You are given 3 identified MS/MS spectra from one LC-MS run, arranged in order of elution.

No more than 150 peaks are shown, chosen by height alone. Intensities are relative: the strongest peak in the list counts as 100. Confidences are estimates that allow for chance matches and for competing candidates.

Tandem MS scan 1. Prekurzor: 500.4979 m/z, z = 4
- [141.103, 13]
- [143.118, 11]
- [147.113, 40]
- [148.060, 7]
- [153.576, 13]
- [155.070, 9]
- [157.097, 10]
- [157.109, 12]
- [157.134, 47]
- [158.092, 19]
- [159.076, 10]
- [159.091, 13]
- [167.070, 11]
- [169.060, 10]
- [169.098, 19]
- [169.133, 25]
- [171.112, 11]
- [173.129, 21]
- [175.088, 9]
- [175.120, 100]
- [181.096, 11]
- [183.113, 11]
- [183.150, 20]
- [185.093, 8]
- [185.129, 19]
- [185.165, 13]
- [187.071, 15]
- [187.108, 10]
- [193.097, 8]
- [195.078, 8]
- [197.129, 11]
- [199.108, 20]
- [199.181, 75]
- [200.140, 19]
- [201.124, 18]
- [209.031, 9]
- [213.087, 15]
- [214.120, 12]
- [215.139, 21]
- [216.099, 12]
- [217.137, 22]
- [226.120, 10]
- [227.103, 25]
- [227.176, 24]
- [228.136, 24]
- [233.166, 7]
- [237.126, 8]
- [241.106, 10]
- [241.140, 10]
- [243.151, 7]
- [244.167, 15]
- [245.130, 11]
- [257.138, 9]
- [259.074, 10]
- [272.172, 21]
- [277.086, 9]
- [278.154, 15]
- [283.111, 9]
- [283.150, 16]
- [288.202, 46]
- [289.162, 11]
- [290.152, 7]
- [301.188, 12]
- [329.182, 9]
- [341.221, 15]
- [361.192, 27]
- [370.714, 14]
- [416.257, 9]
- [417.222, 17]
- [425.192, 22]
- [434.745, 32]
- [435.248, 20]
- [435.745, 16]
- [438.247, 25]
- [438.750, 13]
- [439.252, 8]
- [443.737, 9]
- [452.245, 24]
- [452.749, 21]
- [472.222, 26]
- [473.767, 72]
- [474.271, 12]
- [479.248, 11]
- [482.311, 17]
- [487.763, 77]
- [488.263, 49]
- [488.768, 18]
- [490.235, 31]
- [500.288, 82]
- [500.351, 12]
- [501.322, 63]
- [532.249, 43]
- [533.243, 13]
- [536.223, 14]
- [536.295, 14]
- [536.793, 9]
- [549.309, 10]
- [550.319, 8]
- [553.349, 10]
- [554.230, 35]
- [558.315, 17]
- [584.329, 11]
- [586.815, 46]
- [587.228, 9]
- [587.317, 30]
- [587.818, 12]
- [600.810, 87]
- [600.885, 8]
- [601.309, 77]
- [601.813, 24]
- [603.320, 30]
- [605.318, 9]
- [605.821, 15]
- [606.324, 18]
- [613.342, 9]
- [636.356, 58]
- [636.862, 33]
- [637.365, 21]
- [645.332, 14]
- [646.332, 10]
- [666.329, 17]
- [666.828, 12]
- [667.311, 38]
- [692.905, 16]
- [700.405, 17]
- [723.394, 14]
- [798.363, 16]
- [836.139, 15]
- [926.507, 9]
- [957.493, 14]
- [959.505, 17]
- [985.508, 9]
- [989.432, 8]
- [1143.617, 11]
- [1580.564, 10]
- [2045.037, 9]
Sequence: RLREQGYAPEMIEM(ox)MK selected as M+1
Reliability: fairly high
Alternative assignments: RLREQGYAPEMIEMM(ox)K selected as M+1 [very low]
Mods: oxidation on M14 | Chemical formula: C84H140N24O26S3 | Intensity explained: 28%
Peaks accounted for (first sequence): 147.11 y1, 278.15 y2, 361.19 y3-CH4SO, 370.71 b6 2+, 425.19 y3, 443.74 b7-NH3 2+, 452.25 b7 2+, 452.75 b7 2+ isotope, 479.25 b8-NH3 2+, 487.76 b8 2+, 488.26 b8 2+ isotope, 488.77 b8 2+ 2nd isotope, 490.24 y4-CH4SO, 536.22 y4-H2O, 536.30 b9 2+, 536.79 b9 2+ isotope, 554.23 y4, 600.81 b10 2+, 601.31 b10 2+ isotope, 601.81 b10 2+ 2nd isotope, 603.32 y5-CH4SO, 666.33 b11 2+, 666.83 b11 2+ isotope, 667.31 y5, 723.39 b6-NH3, 798.36 y6, 957.49 b8-NH3

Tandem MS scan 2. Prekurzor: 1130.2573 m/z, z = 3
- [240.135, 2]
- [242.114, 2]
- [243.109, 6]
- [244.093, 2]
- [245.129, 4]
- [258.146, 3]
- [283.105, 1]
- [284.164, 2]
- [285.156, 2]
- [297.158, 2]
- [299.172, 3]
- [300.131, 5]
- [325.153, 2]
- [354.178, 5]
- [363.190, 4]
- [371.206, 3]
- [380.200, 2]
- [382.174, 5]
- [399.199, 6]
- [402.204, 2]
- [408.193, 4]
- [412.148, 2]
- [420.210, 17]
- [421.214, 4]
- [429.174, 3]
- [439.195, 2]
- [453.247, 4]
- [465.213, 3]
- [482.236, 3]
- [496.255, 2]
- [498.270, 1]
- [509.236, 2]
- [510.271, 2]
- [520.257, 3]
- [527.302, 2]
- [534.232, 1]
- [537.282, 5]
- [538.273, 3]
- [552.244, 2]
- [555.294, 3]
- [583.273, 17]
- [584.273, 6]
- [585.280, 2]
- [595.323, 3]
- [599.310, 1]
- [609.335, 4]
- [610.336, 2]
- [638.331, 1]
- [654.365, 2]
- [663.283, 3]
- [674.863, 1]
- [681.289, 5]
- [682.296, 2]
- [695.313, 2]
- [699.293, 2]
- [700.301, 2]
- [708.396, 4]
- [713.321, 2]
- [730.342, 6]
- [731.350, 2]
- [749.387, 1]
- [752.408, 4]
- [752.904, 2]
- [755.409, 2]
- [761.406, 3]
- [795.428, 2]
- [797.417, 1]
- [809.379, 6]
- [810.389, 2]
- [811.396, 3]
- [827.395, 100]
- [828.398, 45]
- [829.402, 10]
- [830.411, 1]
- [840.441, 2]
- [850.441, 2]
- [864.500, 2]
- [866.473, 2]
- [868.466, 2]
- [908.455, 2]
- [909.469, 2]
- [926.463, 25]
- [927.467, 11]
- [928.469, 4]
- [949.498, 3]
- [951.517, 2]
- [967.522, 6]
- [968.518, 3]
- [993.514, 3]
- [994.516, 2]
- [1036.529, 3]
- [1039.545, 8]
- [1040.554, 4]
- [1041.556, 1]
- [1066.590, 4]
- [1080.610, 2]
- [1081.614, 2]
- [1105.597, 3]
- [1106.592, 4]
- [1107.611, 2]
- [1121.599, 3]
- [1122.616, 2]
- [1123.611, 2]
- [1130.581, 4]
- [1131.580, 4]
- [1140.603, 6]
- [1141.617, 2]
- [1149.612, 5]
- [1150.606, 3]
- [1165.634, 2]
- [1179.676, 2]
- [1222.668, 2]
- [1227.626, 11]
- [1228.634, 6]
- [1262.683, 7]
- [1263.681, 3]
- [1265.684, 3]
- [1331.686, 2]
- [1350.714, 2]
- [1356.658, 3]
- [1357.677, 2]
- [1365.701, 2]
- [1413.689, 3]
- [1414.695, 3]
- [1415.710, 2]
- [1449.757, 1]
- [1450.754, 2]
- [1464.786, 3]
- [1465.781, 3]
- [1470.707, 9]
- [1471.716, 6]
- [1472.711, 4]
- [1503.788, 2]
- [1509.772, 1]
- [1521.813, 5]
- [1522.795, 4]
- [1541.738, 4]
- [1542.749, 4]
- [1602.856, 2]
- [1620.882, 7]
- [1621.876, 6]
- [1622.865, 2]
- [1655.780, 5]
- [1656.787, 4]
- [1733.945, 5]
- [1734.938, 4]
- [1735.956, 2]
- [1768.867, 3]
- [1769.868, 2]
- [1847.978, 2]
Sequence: GVGGQGVVTGSHILSTAVINAGGESTIVPFYGSEK
Reliability: high
Mods: none | Chemical formula: C149H238N40O50 | Intensity explained: 75%
Peaks accounted for: 243.11 int. GGQ, 244.09 int. GGE, 245.13 int. PF, 258.15 y2-H2O, 285.16 int. QGV, 299.17 int. INA, 300.13 int. GGQG, 363.19 y3, 371.21 a5, 382.17 b5-NH3, 399.20 b5, 402.20 y4-H2O, 408.19 int. PFY, 420.21 y4, 421.21 y4 isotope, 439.20 b6-NH3, 465.21 int. PFYG, 537.28 b7-H2O, 538.27 b7-NH3, 552.24 int. PFYGS, 555.29 b7, 583.27 y5, 584.27 y5 isotope, 585.28 y5 2nd isotope, 654.37 b8, 681.29 int. PFYGSE, 682.30 int. PFYGSE isotope, 713.32 y6-NH3, 730.34 y6, 731.35 y6 isotope, 752.41 b17-H2O 2+, 752.90 b17-H2O 2+ isotope, 755.41 b9, 761.41 b17 2+, 809.38 y7-H2O, 810.39 y7-H2O isotope, 827.40 y7, 828.40 y7 isotope, 829.40 y7 2nd isotope, 830.41 y7 3rd isotope, 908.46 y8-H2O, 926.46 y8, 927.47 y8 isotope, 928.47 y8 2nd isotope, 951.52 b21-NH3 2+, 1036.53 b12, 1039.55 y9, 1040.55 y9 isotope, 1041.56 y9 2nd isotope, 1140.60 y10, 1149.61 b13, 1150.61 b13 isotope, 1227.63 y11, 1228.63 y11 isotope, 1262.68 b14, 1263.68 b14 isotope, 1331.69 b15-H2O, 1356.66 y12, 1413.69 y13, 1414.70 y13 isotope, 1415.71 y13 2nd isotope, 1450.75 b16, 1470.71 y14, 1471.72 y14 isotope, 1472.71 y14 2nd isotope, 1503.79 b17-H2O, 1521.81 b17, 1541.74 y15, 1542.75 y15 isotope, 1602.86 b18-H2O, 1620.88 b18, 1621.88 b18 isotope, 1655.78 y16, 1656.79 y16 isotope, 1733.95 b19, 1734.94 b19 isotope, 1768.87 y17, 1769.87 y17 isotope, 1847.98 b20

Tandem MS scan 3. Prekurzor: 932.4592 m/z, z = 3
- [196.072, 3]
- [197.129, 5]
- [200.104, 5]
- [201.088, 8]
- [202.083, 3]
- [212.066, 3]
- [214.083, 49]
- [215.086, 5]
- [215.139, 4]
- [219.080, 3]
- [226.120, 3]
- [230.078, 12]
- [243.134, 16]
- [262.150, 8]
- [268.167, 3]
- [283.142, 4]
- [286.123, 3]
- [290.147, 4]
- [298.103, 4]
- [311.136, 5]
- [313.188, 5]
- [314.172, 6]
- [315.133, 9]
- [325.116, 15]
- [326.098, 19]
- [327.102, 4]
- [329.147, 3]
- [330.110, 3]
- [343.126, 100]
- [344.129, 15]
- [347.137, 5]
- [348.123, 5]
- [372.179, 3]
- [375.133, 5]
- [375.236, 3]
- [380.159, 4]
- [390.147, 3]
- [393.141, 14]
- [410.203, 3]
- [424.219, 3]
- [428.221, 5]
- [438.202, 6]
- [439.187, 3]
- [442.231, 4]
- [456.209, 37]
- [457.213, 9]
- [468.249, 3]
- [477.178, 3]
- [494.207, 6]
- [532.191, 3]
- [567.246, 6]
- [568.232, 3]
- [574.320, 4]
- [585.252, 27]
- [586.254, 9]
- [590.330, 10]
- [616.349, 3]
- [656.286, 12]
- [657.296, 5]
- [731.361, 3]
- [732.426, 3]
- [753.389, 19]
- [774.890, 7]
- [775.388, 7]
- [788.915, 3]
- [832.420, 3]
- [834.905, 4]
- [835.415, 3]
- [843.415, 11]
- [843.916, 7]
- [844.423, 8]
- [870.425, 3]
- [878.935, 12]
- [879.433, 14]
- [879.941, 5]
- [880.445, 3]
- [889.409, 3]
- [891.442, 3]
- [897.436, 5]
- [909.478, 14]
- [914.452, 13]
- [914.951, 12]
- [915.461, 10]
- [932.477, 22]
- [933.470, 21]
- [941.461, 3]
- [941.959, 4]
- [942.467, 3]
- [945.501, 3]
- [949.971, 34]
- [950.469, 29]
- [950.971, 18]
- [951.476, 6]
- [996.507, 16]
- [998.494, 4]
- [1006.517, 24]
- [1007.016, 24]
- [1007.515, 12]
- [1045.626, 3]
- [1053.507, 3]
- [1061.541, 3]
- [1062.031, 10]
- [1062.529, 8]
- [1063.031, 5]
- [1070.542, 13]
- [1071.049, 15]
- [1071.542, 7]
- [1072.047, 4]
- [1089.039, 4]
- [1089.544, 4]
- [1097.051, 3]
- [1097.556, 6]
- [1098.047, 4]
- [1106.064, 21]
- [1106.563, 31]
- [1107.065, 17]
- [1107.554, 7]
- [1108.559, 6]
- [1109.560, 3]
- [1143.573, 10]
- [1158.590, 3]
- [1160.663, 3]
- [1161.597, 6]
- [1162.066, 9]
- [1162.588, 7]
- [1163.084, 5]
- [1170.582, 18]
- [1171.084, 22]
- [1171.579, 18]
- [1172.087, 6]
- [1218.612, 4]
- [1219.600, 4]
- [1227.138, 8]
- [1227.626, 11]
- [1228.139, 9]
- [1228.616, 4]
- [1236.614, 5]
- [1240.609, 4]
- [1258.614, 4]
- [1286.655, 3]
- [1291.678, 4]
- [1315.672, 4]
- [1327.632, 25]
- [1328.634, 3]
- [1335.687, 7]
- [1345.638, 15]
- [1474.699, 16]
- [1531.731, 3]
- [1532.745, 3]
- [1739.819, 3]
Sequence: (fo)-NAELEAQLAAAHSEASGLLTASGERDR
Reliability: fairly high
Mods: formylation on the N-terminus | Chemical formula: C114H187N37O45 | Intensity explained: 66%
Peaks accounted for: 196.07 b2-H2O, 197.13 int. LT-H2O, 200.10 int. AQ, 201.09 int. AE, 214.08 b2, 215.09 b2 isotope, 215.14 int. LT, 243.13 int. EL, 290.15 y2, 311.14 int. EAQ-H2O, 313.19 int. AQL, 314.17 int. AEL, 315.13 a3, 325.12 b3-H2O, 326.10 b3-NH3, 327.10 b3-NH3 isotope, 329.15 int. EAQ, 343.13 b3, 344.13 b3 isotope, 372.18 int. ELE, 438.20 b4-H2O, 439.19 b4-NH3, 442.23 int. LEAQ, 456.21 b4, 457.21 b4 isotope, 567.25 b5-H2O, 568.23 b5-NH3, 585.25 b5, 586.25 b5 isotope, 656.29 b6, 774.89 y15 2+, 775.39 y15 2+ isotope, 834.91 y16-NH3 2+, 843.42 y16 2+, 843.92 y16 2+ isotope, 844.42 y16 2+ 2nd isotope, 870.43 y17-NH3 2+, 878.94 y17 2+, 879.43 y17 2+ isotope, 879.94 y17 2+ 2nd isotope, 880.45 y17 2+ 3rd isotope, 897.44 b8, 914.45 y18 2+, 914.95 y18 2+ isotope, 941.46 y19-NH3 2+, 941.96 y19-NH3 2+ isotope, 942.47 y19-NH3 2+ 2nd isotope, 949.97 y19 2+, 950.47 y19 2+ isotope, 950.97 y19 2+ 2nd isotope, 951.48 y19 2+ 3rd isotope, 1006.52 y20 2+, 1007.02 y20 2+ isotope, 1007.52 y20 2+ 2nd isotope, 1061.54 y21-H2O 2+, 1062.03 y21-NH3 2+, 1062.53 y21-NH3 2+ isotope, 1063.03 y21-NH3 2+ 2nd isotope, 1070.54 y21 2+, 1071.05 y21 2+ isotope, 1097.05 y22-H2O 2+, 1097.56 y22-NH3 2+, 1106.06 y22 2+, 1106.56 y22 2+ isotope, 1107.07 y22 2+ 2nd isotope, 1162.07 y23-NH3 2+, 1170.58 y23 2+, 1171.08 y23 2+ isotope, 1171.58 y23 2+ 2nd isotope, 1172.09 y23 2+ 3rd isotope, 1218.61 y24-NH3 2+, 1315.67 y13-NH3, 1531.73 y15-NH3, 1532.75 y15-NH3 isotope, 1739.82 y17-NH3

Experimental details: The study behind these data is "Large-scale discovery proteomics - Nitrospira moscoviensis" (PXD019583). Material from Nitrospira moscoviensis was analysed. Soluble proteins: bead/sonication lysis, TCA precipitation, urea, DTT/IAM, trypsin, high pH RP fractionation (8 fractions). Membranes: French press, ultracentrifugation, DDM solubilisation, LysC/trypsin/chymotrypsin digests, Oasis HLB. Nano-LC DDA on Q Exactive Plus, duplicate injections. Sample conditions: strain: M-1; genome: NZ_CP011801.1; material: cells; medium: NOB mineral salts medium with nitrite; setting: membrane bioreactor, steady state; extract: membrane protein fraction (DDM solubilised). The protease here was trypsin.